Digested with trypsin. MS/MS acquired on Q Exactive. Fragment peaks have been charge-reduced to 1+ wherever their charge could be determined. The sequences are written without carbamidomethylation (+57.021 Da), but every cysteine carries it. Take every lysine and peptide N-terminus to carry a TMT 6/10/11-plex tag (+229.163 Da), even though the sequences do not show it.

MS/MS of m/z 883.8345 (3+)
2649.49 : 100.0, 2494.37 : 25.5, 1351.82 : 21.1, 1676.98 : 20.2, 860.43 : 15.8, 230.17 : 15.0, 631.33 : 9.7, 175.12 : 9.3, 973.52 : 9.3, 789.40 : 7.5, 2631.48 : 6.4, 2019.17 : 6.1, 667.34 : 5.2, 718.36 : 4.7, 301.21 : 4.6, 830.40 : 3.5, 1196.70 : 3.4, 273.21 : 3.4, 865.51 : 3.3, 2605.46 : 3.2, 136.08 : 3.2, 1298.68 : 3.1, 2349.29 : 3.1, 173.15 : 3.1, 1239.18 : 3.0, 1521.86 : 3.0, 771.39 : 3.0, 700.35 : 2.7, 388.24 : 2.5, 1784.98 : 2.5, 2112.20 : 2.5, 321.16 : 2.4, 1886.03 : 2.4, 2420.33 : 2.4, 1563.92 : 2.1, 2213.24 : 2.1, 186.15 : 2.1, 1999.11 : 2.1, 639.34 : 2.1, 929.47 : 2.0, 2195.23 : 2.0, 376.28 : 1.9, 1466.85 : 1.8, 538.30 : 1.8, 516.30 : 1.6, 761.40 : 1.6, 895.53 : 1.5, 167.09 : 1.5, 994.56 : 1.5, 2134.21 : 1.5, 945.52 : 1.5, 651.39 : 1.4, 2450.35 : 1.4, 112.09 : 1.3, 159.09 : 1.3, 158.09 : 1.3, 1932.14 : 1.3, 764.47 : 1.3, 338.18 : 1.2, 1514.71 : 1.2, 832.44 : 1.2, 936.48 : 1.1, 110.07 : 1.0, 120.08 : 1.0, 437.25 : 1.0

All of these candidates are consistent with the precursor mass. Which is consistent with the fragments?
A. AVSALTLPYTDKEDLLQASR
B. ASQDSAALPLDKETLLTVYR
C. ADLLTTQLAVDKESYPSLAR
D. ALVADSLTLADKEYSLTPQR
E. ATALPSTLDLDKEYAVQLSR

Final answer: B, ASQDSAALPLDKETLLTVYR. For the b and y ions, the match counts are 3 for A, 30 for B, 3 for C, 3 for D and 3 for E.

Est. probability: 0.99
Ions assigned:
112.09: immonium R-NH3
136.08: immonium Y
158.09: y1-NH3
175.12: y1
230.17: intact tag
273.21: a1
301.21: b1
321.16: y2-NH3
338.18: y2
388.24: b2
437.25: y3
516.30: b3
538.30: y4
631.33: b4
651.39: y5
700.35: b5-H2O
718.36: b5
761.40: a6
764.47: y6
771.39: b6-H2O
789.40: b6
832.44: a7
860.43: b7
865.51: y7
895.53: y13(2+)
945.52: a8
973.52: b8
994.56: y8
1298.68: b11
1351.82: y9
1466.85: y10
1676.98: y12
1784.98: b13
1886.03: b14
1932.14: y15
1999.11: b15
2019.17: y16
2112.20: b16
2134.21: y17
2195.23: b17-H2O
2213.24: b17
2349.29: y19
2649.49: precursor